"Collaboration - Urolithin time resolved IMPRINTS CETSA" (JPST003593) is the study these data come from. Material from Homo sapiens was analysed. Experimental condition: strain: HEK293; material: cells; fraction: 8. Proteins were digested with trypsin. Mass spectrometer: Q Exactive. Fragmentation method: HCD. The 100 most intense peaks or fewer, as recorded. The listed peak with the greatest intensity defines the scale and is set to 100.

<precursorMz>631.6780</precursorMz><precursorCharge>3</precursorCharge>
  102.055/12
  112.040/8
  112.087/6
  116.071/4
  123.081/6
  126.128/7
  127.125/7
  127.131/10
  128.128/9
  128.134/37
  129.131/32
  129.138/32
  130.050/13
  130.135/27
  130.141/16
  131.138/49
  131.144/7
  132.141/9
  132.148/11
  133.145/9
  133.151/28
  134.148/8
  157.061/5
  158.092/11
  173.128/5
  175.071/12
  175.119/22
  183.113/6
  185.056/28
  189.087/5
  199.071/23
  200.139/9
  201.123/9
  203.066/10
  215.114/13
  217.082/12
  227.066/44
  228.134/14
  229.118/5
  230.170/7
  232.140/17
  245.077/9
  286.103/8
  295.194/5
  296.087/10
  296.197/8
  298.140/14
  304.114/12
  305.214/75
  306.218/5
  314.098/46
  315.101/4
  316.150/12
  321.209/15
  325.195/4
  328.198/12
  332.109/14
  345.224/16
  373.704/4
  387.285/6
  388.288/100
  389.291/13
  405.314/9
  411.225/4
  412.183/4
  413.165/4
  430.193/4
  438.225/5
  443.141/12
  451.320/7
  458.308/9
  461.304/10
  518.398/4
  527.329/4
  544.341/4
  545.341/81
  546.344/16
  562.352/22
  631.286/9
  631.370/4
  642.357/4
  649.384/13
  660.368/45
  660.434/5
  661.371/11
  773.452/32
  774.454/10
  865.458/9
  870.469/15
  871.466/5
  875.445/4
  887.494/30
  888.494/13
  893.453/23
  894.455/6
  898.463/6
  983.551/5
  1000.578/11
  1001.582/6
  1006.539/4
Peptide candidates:
- (ac)-SDSEK(tmtpro)LNLDSIIGR, 0.99
PTMs: acetylation on the N-terminus and a TMTpro tag on K5 | Molecular formula: C74[13C]7H138N20[15N]2O29 | Monoisotopic mass: 1892.0176 Da | Precursor error: -2.8 ppm | Share of listed intensity explained: 80% | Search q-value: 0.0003 | Protein: Serine/threonine-protein phosphatase PP1-alpha catalytic subunit (PPP1CA, P62136) | Protein positions: 2-15 | Taxon: Homo sapiens | Order taken from the database: S1-D2, E4-K5
Fragment annotation: a1 (102.055); imm(R-NH3) (112.087); tag reporter (126.128); tag reporter (127.125); tag reporter (127.131); tag reporter (128.128); tag reporter (128.134); tag reporter (129.131); tag reporter (129.138); tag reporter (130.135); tag reporter (130.141); tag reporter (131.138); tag reporter (131.144); tag reporter (132.141); tag reporter (132.148); tag reporter (133.145); tag reporter (133.151); tag reporter (134.148); y1-NH3 (158.092); int(SI-CO) (173.128); int(DS-CO) (175.071); y1 (175.119); int(SI-H2O) (183.113); int(DS-H2O) (185.056); int(LN-CO) (200.139); int(SI) (201.123); int(DS) (203.066); y2-NH3 (215.114); a2 (217.082); b2-H2O (227.066); int(LN) (228.134); int(LD) (229.118); y2 (232.140); b2 (245.077); int(LDS-H2O) (298.140); a3 (304.114); intact tag (305.214); intact tag isotope (306.218); b3-H2O (314.098); b3-H2O isotope (315.101); int(LDS) (316.150); y3-NH3 (328.198); b3 (332.109); y3 (345.224); int(NLDS) (430.193); b5-H2O(2+) (438.225); b4-H2O (443.141); y4 (458.308); y5-H2O (527.329); int(EK(tmtpro)-H2O) (544.341); y5 (545.341); y5 isotope (546.344); int(EK(tmtpro)) (562.352); int(SEK(tmtpro)-H2O) (631.370); y6-H2O (642.357); int(SEK(tmtpro)) (649.384); y6 (660.368); int(K(tmtpro)LN) (660.434); y6 isotope (661.371); y7 (773.452); y7 isotope (774.454); a5 (865.458); y8-NH3 (870.469); y8-NH3 isotope (871.466); b5-H2O (875.445); y8 (887.494); y8 isotope (888.494); b5 (893.453); b5 isotope (894.455); y9-NH3 (983.551); y9 (1000.578); y9 isotope (1001.582); b6 (1006.539)